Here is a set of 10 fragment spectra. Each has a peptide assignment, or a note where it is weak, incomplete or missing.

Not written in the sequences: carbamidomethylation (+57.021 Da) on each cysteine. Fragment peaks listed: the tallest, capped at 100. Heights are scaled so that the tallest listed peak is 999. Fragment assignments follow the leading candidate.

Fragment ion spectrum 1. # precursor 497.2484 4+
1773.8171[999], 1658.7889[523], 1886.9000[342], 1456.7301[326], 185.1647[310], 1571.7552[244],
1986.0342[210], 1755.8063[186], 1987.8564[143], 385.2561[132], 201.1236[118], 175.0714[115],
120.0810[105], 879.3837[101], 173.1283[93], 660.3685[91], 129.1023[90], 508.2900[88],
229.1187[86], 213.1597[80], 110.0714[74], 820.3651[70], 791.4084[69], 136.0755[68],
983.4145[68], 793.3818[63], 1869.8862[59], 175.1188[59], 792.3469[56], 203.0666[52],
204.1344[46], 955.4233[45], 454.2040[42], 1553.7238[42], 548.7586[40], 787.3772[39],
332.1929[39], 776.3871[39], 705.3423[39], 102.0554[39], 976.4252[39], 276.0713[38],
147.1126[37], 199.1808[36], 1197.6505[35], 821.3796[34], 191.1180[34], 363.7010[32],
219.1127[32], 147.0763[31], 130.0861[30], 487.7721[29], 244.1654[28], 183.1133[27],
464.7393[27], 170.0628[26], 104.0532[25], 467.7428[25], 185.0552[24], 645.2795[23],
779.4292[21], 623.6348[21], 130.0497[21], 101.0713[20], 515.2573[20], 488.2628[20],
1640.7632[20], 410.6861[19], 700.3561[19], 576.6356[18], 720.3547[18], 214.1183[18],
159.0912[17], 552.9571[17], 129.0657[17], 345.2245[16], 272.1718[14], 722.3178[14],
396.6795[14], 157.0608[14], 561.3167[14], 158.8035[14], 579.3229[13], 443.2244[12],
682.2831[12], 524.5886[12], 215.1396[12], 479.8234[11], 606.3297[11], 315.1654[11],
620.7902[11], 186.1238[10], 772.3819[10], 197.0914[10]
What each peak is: y1 = 147.1126, y2 = 204.1344, y3 = 332.1929, y6 = 660.3685, y7 = 791.4084, y8(2+) = 464.7393, y10 = 1197.6505, y12(2+) = 700.3561, y13 = 1456.7301, y14 = 1571.7552, y14(3+) = 524.5886, y15 = 1658.7889, y16 = 1773.8171, y17 = 1886.9000, b2 = 213.1597, y1-18 = 129.1023, y1-17 = 130.0861, y2-18 = 186.1238, y3-17 = 315.1654, y4-17 = 443.2244, y13-17(2+) = 720.3547, y15-17(2+) = 821.3796, y16-18 = 1755.8063, y17-17 = 1869.8862, a2 = 185.1647, internal SL-28 = 173.1283, internal DS-28 = 175.0714, internal SL-18 = 183.1133, internal DS-18 = 185.0552, internal SL = 201.1236, internal DS = 203.0666, internal LD = 229.1187, immonium Q = 101.0713, immonium M = 104.0532, immonium H = 110.0714
Ranking:
1. VLDSDGSDRLHMSLQQGK (high, 99%)

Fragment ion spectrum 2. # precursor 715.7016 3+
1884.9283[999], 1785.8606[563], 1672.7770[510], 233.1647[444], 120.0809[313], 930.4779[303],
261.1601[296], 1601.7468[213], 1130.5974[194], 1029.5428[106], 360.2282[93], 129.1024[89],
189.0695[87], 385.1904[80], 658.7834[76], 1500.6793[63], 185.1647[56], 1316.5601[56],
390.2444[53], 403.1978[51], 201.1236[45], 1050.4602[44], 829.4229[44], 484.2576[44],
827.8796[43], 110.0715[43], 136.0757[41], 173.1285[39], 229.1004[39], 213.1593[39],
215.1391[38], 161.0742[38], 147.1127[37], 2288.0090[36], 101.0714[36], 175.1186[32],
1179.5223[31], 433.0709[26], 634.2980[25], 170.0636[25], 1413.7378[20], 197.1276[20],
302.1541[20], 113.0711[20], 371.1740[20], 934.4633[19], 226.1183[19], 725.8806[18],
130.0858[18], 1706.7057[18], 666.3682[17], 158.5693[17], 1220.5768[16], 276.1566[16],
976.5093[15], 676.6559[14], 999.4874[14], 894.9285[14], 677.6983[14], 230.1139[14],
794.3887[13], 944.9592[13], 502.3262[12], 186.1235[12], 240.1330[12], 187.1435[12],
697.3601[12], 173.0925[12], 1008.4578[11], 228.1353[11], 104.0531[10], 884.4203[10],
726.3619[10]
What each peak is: y1 = 147.1127, y2 = 261.1601, b10 = 1316.5601, b13 = 1672.7770, b15 = 1884.9283, y1-18 = 129.1024, y1-17 = 130.0858, b13-18(2+) = 827.8796, b15-17(2+) = 934.4633, immonium F = 120.0809, immonium Y = 136.0757
Ranking:
1. TETEPVFWYYVKEVLNK (very low, 35%)
2. anything else (medium, 65%)

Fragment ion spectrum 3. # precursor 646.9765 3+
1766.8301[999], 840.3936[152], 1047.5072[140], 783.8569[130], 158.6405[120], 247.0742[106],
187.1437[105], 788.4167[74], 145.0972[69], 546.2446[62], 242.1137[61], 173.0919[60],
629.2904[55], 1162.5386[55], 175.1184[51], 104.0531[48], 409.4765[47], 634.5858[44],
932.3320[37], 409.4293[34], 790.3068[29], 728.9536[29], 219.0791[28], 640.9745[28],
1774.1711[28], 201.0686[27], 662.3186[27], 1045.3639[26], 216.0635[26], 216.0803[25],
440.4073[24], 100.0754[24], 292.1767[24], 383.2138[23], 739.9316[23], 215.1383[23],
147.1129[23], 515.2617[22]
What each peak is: y1 = 175.1184, y3 = 383.2138, y13(2+) = 783.8569, y14(2+) = 840.3936, y15 = 1766.8301, b2 = 173.0919, b3-18 = 242.1137, a2 = 145.0972, prec-18(3+) = 640.9745
Ranking:
1. ATSLGRPEEEEDELAHR (fairly high, 90%)

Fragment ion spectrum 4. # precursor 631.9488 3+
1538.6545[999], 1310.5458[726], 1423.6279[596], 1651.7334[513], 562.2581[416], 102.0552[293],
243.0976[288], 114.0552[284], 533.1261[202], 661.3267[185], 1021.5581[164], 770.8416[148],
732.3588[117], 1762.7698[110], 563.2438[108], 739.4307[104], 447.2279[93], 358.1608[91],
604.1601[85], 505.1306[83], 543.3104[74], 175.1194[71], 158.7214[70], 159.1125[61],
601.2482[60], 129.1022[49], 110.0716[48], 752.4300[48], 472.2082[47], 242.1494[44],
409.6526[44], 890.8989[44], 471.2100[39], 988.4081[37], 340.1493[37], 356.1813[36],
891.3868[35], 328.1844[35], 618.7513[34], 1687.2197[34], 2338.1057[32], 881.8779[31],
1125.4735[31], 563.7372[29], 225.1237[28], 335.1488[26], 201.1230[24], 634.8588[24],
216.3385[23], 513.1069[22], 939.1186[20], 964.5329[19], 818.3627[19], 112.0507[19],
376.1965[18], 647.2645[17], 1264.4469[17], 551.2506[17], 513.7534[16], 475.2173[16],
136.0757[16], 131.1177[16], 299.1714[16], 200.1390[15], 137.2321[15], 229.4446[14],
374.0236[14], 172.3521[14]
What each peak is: y1 = 175.1194, y2 = 335.1488, y3 = 472.2082, y4 = 601.2482, y7 = 988.4081, y8 = 1125.4735, y8(2+) = 563.2438, y10 = 1310.5458, y11 = 1423.6279, y12 = 1538.6545, y13 = 1651.7334, y13(3+) = 551.2506, y14(2+) = 890.8989, b1 = 114.0552, b2 = 243.0976, b3 = 356.1813, b4 = 471.2100, y9-17(2+) = 618.7513, y10-17(2+) = 647.2645, y14-18 = 1762.7698, y14-18(2+) = 881.8779, a3 = 328.1844, internal IGQ = 299.1714, internal ELD-18 = 340.1493, internal ELD = 358.1608, immonium E = 102.0552, immonium H = 110.0716
Ranking:
1. (ac)-AELDIGQHCQVEHCR (high, 99%)

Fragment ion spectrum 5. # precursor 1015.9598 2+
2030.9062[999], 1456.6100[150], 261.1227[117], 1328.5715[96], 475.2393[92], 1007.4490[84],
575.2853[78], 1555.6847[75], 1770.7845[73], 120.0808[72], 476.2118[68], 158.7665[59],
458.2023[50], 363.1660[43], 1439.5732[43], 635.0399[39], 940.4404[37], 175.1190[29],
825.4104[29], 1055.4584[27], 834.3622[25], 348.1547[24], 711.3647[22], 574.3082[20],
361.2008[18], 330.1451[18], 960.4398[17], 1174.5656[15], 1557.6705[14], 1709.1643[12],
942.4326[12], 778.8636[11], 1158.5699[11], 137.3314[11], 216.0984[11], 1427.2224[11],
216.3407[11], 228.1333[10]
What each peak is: y1 = 175.1190, y2 = 361.2008, y3 = 475.2393, y4 = 574.3082, y5 = 711.3647, y6 = 825.4104, y7 = 940.4404, y8 = 1055.4584, y10 = 1328.5715, y11 = 1456.6100, y12 = 1555.6847, y14 = 1770.7845, b2 = 261.1227, b3 = 348.1547, b4 = 476.2118, b5 = 575.2853, b3-18 = 330.1451, b4-18 = 458.2023, b12-18 = 1439.5732, prec-17(2+) = 1007.4490, prec = 2030.9062, internal SQ = 216.0984, internal QV = 228.1333, internal FSQ = 363.1660, immonium F = 120.0808
Ranking:
1. (ac)-AFSQVQCLDDNHVNWR (high, 99%)

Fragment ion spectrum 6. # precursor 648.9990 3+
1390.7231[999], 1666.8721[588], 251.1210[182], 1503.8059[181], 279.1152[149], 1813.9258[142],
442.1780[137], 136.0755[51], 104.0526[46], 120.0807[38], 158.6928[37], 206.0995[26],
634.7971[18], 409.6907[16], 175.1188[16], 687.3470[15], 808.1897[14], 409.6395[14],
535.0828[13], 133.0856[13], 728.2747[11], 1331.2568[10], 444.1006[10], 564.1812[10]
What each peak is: y1 = 175.1188, y12 = 1390.7231, y13 = 1503.8059, y14 = 1666.8721, y15 = 1813.9258, b2 = 279.1152, b3 = 442.1780, y12-17(2+) = 687.3470, a2 = 251.1210, immonium M = 104.0526, immonium F = 120.0807, immonium Y = 136.0755
Ranking:
1. MFYIPQRPYMSVGSLR (fairly high, 90%)

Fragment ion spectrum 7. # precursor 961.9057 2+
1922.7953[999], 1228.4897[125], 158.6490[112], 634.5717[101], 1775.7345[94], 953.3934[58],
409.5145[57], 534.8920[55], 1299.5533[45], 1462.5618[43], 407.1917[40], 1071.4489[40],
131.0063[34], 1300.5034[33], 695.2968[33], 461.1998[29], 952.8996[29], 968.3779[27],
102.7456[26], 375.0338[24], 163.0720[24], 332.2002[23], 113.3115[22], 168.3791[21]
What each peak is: y8 = 953.3934, y11 = 1228.4897, y12 = 1299.5533, y16 = 1775.7345, b4 = 461.1998, b6 = 695.2968, prec-18(2+) = 952.8996, prec = 1922.7953
Ranking:
1. FPTDYASTSEDEFGSNR (fairly high, 90%)

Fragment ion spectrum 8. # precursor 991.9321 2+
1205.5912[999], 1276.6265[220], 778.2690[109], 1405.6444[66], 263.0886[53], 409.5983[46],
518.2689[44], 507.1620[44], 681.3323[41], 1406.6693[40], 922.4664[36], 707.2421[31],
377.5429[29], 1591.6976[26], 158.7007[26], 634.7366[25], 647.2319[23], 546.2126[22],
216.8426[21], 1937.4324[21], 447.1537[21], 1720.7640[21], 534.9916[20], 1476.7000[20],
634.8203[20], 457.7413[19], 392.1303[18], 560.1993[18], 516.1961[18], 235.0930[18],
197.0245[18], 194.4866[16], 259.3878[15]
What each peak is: y4 = 518.2689, y5 = 681.3323, y7 = 922.4664, y10 = 1205.5912, y11 = 1276.6265, y12 = 1405.6444, y13 = 1476.7000, y15 = 1720.7640, b2 = 263.0886, b3 = 392.1303, b4 = 507.1620, b6 = 707.2421, b7 = 778.2690, a2 = 235.0930, internal MEDA = 447.1537
Ranking:
1. MMEDAEAPGEQLYQQSR (high, 99%)

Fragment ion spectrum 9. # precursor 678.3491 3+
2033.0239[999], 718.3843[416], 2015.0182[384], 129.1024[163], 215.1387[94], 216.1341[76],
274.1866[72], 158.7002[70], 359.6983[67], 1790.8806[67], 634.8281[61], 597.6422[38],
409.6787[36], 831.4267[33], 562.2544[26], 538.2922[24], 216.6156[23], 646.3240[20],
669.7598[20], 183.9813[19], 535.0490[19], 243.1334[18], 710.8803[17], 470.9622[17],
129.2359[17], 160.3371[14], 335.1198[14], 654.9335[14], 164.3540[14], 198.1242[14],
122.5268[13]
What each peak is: y2 = 274.1866, y6 = 718.3843, y6(2+) = 359.6983, y10(2+) = 538.2922, y12(2+) = 646.3240, y15(2+) = 831.4267, y16 = 1790.8806, b2 = 243.1334, a2 = 215.1387, prec = 2033.0239
Ranking:
1. EIENQKTDAASKPFAEVR (fairly high, 90%)

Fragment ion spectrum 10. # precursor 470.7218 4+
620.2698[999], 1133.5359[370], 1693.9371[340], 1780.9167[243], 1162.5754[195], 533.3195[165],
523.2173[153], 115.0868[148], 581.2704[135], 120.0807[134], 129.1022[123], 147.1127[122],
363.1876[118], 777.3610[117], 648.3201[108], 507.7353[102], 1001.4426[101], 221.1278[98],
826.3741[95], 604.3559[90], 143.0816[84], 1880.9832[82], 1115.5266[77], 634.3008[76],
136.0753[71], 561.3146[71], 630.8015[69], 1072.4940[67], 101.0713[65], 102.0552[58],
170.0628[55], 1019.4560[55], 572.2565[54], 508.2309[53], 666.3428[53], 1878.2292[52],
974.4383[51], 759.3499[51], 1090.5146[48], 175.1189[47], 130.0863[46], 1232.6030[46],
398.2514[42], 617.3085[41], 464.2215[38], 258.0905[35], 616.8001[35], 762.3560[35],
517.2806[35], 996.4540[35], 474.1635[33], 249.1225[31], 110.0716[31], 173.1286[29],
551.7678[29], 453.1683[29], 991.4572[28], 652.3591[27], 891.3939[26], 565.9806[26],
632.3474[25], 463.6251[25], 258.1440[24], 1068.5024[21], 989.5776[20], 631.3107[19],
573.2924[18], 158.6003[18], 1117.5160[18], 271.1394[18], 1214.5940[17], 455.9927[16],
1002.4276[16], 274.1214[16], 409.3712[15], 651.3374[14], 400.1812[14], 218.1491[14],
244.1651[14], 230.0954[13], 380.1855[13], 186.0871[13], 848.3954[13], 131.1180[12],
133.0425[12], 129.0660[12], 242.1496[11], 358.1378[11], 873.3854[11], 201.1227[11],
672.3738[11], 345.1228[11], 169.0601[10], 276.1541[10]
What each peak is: y1 = 147.1127, y2 = 276.1541, y3 = 363.1876, y4 = 523.2173, y5 = 620.2698, b2 = 143.0816, b3 = 271.1394, b4 = 400.1812, b8(2+) = 464.2215, b9(2+) = 507.7353, b10(2+) = 581.2704, b11(2+) = 630.8015, b13(2+) = 759.3499, y1-18 = 129.1022, y1-17 = 130.0863, y2-18 = 258.1440, y7-18 = 848.3954, b9-18 = 996.4540, a2 = 115.0868, internal PCS = 345.1228, internal PCSE = 474.1635, immonium Q = 101.0713, immonium E = 102.0552, immonium H = 110.0716, immonium F = 120.0807, immonium C(cam) = 133.0425
Ranking:
1. AAQEFKHDSFVPCSEK (high, 99%)

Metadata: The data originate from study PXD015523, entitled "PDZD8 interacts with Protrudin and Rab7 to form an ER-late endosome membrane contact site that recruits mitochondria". Sample organism: Homo sapiens. The study identifies interaction partners of the ER protein PDZD8 and of Protrudin (ZFYVE27) to characterise an ER–late endosome membrane contact site. Endogenous proteins were immunoprecipitated from crosslinked HCT116 cells with anti-PDZD8 or anti-Protrudin antibodies, or without antibody as control, in three biological replicates each, and analysed by label-free mass spectrometry. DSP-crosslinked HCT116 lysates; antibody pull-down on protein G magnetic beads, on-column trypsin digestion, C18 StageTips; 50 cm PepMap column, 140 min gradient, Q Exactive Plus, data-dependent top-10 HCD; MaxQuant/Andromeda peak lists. Proteins were proteolysed with trypsin. The mass spectrometer used for acquisition was Q Exactive Plus. Fragment peaks have been charge-reduced to 1+ wherever their charge could be determined.